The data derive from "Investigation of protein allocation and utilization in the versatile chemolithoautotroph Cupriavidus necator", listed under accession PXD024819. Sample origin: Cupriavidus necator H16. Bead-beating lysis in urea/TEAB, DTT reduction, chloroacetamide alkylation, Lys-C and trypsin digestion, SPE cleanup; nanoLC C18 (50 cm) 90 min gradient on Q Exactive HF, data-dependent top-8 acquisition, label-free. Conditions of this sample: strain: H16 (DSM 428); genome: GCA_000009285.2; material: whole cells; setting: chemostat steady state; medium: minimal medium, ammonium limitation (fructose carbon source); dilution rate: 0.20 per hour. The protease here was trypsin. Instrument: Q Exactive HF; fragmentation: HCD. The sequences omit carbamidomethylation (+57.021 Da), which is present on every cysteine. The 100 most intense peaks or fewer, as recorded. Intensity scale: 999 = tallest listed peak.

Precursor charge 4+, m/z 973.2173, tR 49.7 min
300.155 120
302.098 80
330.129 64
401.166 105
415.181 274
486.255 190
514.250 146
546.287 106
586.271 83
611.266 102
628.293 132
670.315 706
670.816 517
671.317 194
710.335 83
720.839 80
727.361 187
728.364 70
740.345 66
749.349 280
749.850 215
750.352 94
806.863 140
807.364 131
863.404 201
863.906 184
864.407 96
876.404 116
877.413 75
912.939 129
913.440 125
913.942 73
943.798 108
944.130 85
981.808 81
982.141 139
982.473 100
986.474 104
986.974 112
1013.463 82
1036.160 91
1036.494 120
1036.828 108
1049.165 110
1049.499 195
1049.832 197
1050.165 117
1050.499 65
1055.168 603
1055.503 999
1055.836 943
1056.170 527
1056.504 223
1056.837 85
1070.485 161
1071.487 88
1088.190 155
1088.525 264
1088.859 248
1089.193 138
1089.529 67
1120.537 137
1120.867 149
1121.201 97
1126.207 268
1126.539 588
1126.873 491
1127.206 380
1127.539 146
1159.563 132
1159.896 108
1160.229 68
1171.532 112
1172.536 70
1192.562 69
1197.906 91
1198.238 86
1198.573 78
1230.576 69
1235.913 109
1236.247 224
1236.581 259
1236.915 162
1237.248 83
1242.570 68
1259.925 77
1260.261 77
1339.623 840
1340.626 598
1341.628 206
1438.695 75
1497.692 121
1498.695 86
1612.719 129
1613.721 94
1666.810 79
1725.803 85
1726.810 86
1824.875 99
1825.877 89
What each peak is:
1055.503,y29^3 M+1
1055.836,y29^3 M+2
1339.623,y12
670.315,y12^2
1055.168,y29^3
1340.626,y12 M+1
1126.539,y31^3 M+1
1056.170,y29^3 M+3
670.816,y12^2 M+1
1126.873,y31^3 M+2
1127.206,y31^3 M+3
749.349,y14^2
415.181,b4
1126.207,y31^3
1088.525,y30^3 M+1
1236.581,y34^3 M+2
1088.859,y30^3 M+2
1236.247,y34^3 M+1
749.850,y14^2 M+1
1341.628,y12 M+2
863.404,y16^2
671.317,y12^2 M+2
486.255,a5
727.361,b7
863.906,y16^2 M+1
1236.915,y34^3 M+3
1070.485,y9
1088.190,y30^3
514.250,b5
806.863,y15^2
982.141,y27^3 M+1
1089.193,y30^3 M+3
628.293,b6
807.364,y15^2 M+1
1612.719,y15
912.939,y17^2
913.440,y17^2 M+1
1497.692,y14
300.155,b3
1036.494,y28^3 M+1
876.404,y7
1171.532,y10
986.974,y18^2 M+1
1235.913,y34^3
1036.828,y28^3 M+2
546.287,y4
401.166,int. ADDV
986.474,y18^2
611.266,b6-NH3
982.473,y27^3 M+2
1824.875,y17
864.407,y16^2 M+2
750.352,y14^2 M+2
1613.721,y15 M+1
1036.160,y28^3
1825.877,y17 M+1
1071.487,y9 M+1
1726.810,y16 M+1
1498.695,y14 M+1
1725.803,y16
710.335,b7-NH3
586.271,y10^2
1013.463,y8
981.808,y27^3
302.098,int. ADD
720.839,y13^2
877.413,y7 M+1
913.942,y17^2 M+2
1172.536,y10 M+1
728.364,b7 M+1
1242.570,y11
740.345,y14-H2O^2
330.129,int. DDV
Top candidate: LADDVNVGYDSINRGESLFVLDGTPATGHNTDEIER (firm)
Modified residues: none
Precursor error: -0.0 ppm
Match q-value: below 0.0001